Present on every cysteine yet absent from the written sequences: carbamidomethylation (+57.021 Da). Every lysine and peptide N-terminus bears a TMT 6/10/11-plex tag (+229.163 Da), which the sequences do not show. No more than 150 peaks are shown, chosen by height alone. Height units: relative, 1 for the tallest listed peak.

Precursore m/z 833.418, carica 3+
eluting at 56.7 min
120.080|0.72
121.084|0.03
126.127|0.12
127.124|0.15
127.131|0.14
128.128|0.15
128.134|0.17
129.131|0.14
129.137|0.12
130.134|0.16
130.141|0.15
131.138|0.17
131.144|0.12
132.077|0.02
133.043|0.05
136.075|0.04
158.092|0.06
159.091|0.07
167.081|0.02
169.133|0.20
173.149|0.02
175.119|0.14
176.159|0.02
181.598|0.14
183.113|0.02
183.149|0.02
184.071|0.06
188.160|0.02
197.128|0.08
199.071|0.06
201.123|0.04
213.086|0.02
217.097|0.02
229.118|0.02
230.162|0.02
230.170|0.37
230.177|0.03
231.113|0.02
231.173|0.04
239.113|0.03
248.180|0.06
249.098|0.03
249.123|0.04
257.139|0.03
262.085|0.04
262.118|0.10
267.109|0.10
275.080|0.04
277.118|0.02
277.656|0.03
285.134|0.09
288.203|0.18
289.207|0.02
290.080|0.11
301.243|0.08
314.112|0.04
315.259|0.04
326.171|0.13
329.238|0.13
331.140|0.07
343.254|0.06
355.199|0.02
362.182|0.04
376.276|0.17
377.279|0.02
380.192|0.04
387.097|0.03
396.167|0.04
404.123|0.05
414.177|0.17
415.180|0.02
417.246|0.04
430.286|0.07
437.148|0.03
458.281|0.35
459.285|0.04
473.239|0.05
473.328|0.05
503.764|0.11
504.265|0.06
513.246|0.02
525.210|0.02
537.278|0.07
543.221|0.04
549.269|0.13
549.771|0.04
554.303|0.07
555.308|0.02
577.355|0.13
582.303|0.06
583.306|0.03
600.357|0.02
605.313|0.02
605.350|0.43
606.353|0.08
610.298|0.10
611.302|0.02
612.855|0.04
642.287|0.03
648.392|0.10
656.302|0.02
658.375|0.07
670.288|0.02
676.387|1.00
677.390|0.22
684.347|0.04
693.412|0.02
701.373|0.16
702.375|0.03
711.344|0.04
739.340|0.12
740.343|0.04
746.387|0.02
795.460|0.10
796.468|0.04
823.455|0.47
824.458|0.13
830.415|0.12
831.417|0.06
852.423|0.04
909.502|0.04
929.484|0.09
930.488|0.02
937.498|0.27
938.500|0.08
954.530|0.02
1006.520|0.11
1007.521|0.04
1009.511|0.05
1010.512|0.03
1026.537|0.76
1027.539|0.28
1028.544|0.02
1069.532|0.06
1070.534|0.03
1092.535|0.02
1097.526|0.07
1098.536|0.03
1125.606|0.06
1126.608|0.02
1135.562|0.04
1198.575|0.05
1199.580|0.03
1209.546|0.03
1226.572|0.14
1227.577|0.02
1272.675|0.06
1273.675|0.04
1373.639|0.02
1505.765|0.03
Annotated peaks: y1+ at 175.12, y2+ at 288.20, y3+ at 417.25, y4+ at 554.30, y4++ at 277.66, y5+ at 701.37, y6+ at 830.42, y7+ at 929.48, y8+ at 1026.54, y9+ at 1125.61, y10+ at 1272.68, b1+ at 329.24, b2+ at 458.28, b3+ at 605.35, b4+ at 676.39, b5+ at 823.46, b6+ at 937.50, b7+ at 1097.53, b8+ at 1226.57, b9+ at 1373.64, y1-NH3+ at 158.09, y4-NH3+ at 537.28, y5-NH3+ at 684.35, y8-NH3+ at 1009.51, b4-H2O+ at 658.38, b8-NH3+ at 1209.55, a1+ at 301.24, a2+ at 430.29, a3+ at 577.36, a4+ at 648.39, a5+ at 795.46, a6+ at 909.50, a7+ at 1069.53, a8+ at 1198.58, int VP-CO at 169.13, int VP at 197.13, int VE-CO at 201.12, int VE at 229.12, int HE-CO at 239.11, int HE-H2O at 249.10, int EF-CO at 249.12, int FH-CO at 257.14, int CE-CO at 262.09, int FN at 262.12, int HE at 267.11, int NC at 275.08, int EF at 277.12, int FH at 285.13, int CE at 290.08, int PVE at 326.17, int HEI-H2O at 362.18, int HEI at 380.19, int EFH-H2O at 396.17, int NCE at 404.12, int EFH at 414.18, int CEF at 437.15, int EFVP at 473.24, int VEFH at 513.25, int EFHE at 543.22, int PVEFH at 610.30, int PVEFHE at 739.34, Imm-F at 120.08, Imm-C(cam) at 133.04, intact tag at 230.17, reporter at 126.13, reporter at 127.12, reporter at 127.13, reporter at 128.13, reporter at 128.13, reporter at 129.13, reporter at 129.14, reporter at 130.13, reporter at 130.14, reporter at 131.14, reporter at 131.14, Imm-F M+1 at 121.08, intact tag M+1 at 231.17, y2+ M+1 at 289.21, int EFH M+1 at 415.18, b2+ M+1 at 459.29, y4+ M+1 at 555.31, b3+ M+1 at 606.35, int PVEFH M+1 at 611.30, b4+ M+1 at 677.39, y5+ M+1 at 702.38, int PVEFHE M+1 at 740.34, a5+ M+1 at 796.47, b5+ M+1 at 824.46, y6+ M+1 at 831.42, y7+ M+1 at 930.49, b6+ M+1 at 938.50, y8-NH3+ M+1 at 1010.51, y8+ M+1 at 1027.54, y8+ M+2 at 1028.54, a7+ M+1 at 1070.53, b7+ M+1 at 1098.54, y9+ M+1 at 1126.61, a8+ M+1 at 1199.58, b8+ M+1 at 1227.58, y10+ M+1 at 1273.68
Likeliest peptide: VEFAFNCEFVPVEFHEIR - very high, 99%
Mods: only the fixed ones
Calculated mass: 2497.2303 Da
Intensity explained: 84%
From protein: SET binding factor 2 (Sbf2, A0A8I6A009)
Location: 1385-1402
Species: Rattus norvegicus
Observed mass: 2497.232 Da

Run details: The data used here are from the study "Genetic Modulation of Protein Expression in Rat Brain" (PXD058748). The sample was taken from Rattus norvegicus. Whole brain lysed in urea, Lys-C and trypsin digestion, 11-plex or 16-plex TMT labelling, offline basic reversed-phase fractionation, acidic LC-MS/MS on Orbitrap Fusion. Sample details: material: whole brain. The sample was digested using trypsin. MS instrument: Orbitrap Fusion | fragmentation: HCD.